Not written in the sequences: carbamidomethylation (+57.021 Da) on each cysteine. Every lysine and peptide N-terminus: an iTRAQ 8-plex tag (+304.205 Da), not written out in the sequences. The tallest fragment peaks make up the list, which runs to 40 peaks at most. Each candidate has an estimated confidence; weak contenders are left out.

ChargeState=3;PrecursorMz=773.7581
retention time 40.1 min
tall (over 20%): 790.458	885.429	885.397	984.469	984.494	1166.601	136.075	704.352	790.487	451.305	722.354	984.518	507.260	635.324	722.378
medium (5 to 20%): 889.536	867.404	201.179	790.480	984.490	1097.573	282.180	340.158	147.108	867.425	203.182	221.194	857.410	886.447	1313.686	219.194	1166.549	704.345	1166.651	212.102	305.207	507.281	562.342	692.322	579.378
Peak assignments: 136.075 -> immonium Y | 212.102 -> int. PN | 507.281 -> b2 | 562.342 -> y2-NH3 | 579.378 -> y2 | 635.324 -> b3 | 704.352 -> b4-H2O | 722.354 -> b4 | 790.458 -> y11-H2O 2+ | 790.480 -> y4 | 867.425 -> b5-H2O | 885.429 -> b5 | 889.536 -> y5 | 984.494 -> b6 | 1097.573 -> b7 | 1166.601 -> b8-H2O | 1313.686 -> b9-H2O
Potential peptides:
#1 SDQSYVISFVVPNQK, 99%
Molecular formula: C91[13C]14H167N25[15N]2O31; Calculated monoisotopic mass: 2318.2732 Da; Precursor error: -8.9 ppm; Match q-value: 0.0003; Protein: Long-chain-fatty-acid--CoA ligase 4 (Acsl4, Q9QUJ7); Protein positions: 607-621; Neutral mass: 2318.252 Da

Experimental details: The sample comes from Mus musculus. Experimental condition: material: cultured fibroblast cells; time: 24 h treatment; medium: DMEM with 10% fetal bovine serum; mixed in run: normal NIH-3T3 and Ras-transformed NIH-3T3 cells treated with vehicle (DMSO), geldanamycin, PU-H71 or pochoxime A. The peptides come from proteins digested with trypsin. The instrument used was TripleTOF 5600.